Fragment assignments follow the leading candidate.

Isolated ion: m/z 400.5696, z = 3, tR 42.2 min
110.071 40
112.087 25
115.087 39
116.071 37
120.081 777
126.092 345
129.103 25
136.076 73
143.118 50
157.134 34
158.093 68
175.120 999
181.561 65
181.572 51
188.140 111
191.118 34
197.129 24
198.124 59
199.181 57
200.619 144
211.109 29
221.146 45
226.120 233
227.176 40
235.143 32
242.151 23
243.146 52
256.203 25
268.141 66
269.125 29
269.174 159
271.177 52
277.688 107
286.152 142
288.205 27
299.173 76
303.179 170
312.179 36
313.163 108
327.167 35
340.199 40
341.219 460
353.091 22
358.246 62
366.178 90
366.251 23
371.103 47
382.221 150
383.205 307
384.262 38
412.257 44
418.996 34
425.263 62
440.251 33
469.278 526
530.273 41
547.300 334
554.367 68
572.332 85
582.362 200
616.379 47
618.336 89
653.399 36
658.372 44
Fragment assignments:
ion	m/z
imm. R-17	112.09
imm. F	120.08
imm. K(ac)-17	126.09
a1	143.12
y1-17	158.09
y1	175.12
int PQ-28	198.12
y3^2	200.62
int PQ	226.12
b3^2	235.14
int QI	242.15
int K[+42.0106]Q-28	271.18
y2-17	286.15
int K[+42.0106]Q	299.17
y2	303.18
b2	341.22
y3-18	382.22
y3-17	383.21
int K[+42.0106]QI	412.26
b3	469.28
y4-17	530.27
y4	547.30
a4	554.37
b4	582.36
y5	618.34
b5	653.40
What it could be:
1. K[+42.0106]K[+42.0106]QIAFPQR (confidence 0.90)
Mods: acetylation on K1 and acetylation on K2
Calculated monoisotopic mass: 1198.6822 Da
Precursor error: +3.9 ppm
Share of listed intensity explained: 73%
Bond coverage: 7 of 8
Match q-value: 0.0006
Species: Saccharomyces cerevisiae
Measured neutral mass: 1198.687 Da

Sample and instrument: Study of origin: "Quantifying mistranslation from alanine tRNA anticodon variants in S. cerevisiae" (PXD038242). This one is from Saccharomyces cerevisiae. Bead-beating lysis, reduction/alkylation, LysC digestion (or Sulfo-NHS acetylation plus trypsin for Lys variants), C18 stage-tip desalting; C18 nanoLC 95-min gradient, Orbitrap Eclipse data-dependent HCD MS/MS. Sample conditions: material: cells; medium: medium lacking leucine and uracil. Proteolysis was carried out with trypsin. Instrument and fragmentation method: Orbitrap Eclipse, HCD.